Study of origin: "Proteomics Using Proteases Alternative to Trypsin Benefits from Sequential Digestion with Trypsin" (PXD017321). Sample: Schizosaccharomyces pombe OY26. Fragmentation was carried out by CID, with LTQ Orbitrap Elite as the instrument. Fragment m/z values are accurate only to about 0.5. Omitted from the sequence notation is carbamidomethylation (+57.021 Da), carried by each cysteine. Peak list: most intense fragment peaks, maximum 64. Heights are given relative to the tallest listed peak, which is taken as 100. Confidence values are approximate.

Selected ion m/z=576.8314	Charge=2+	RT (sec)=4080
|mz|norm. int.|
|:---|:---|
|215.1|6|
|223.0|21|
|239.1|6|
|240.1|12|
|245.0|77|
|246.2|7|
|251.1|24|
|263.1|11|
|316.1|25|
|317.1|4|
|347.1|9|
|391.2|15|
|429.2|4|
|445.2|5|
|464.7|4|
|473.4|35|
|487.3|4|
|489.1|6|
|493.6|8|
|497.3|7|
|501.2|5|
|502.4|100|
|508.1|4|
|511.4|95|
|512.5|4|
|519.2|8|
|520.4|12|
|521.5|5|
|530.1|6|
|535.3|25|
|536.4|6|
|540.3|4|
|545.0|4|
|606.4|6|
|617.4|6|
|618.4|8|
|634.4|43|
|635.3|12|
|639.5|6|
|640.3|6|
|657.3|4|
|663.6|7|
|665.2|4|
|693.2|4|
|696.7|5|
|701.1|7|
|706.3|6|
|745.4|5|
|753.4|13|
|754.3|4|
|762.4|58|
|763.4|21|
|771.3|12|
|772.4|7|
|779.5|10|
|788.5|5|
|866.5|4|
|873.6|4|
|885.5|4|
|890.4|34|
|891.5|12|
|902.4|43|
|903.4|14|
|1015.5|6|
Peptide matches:
#1 HINGLVQKML (0.99)
Chemical formula: C51H89N15O13S
Cleavages seen: 8 of 9
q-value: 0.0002
Protein match: Large ribosomal subunit protein uL30B (rpl702, P25457)
Neutral mass: 1151.648 Da
Residues the ladder does not order: G4-L5
Interpreted peaks:
  223.0 a2
  245.0 y2-H2O
  251.1 b2
  263.1 y2
  347.1 b3-H2O
  391.2 y3
  501.2 y4-H2O
  511.4 b9++
  519.2 y4
  535.3 b5
  536.4 b5 M+1
  618.4 y5
  634.4 b6
  635.3 b6 M+1
  745.4 b7-NH3
  762.4 b7
  763.4 b7 M+1
  771.3 y7-NH3
  772.4 y7-NH3 M+1
  788.5 y7
  885.5 y8-NH3
  890.4 b8
  891.5 b8 M+1
  902.4 y8
  903.4 y8 M+1
  1015.5 y9